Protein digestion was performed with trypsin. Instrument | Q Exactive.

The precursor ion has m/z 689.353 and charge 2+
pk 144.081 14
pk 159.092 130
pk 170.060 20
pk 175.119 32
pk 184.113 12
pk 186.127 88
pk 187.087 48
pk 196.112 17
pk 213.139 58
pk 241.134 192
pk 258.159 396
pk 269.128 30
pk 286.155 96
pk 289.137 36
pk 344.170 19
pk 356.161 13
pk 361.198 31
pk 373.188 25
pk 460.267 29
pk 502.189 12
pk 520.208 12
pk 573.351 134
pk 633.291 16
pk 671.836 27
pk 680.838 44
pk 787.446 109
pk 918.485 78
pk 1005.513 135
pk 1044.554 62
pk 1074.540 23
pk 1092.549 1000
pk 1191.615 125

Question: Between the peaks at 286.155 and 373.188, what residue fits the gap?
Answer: The residue mass of serine (S) is 87.032, which matches the gap of 87.033.

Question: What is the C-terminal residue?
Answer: Arginine, written R.

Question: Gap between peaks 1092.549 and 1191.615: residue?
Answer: The gap equals 99.066 and corresponds to valine (V), which has a residue mass of 99.068.

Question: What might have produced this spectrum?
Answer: WVSSMVDIVWR
Chance of being right: 0.99

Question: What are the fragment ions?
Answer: immonium W 159.09, y1 175.12, a2 258.16, b2 286.16, y2-NH3 344.17, y2 361.20, b3 373.19, y3 460.27, y4 573.35, precursor-NH3(2+) 680.84, y6 787.45, y7 918.49, y8 1005.51, y9-H2O 1074.54, y9 1092.55, y10 1191.62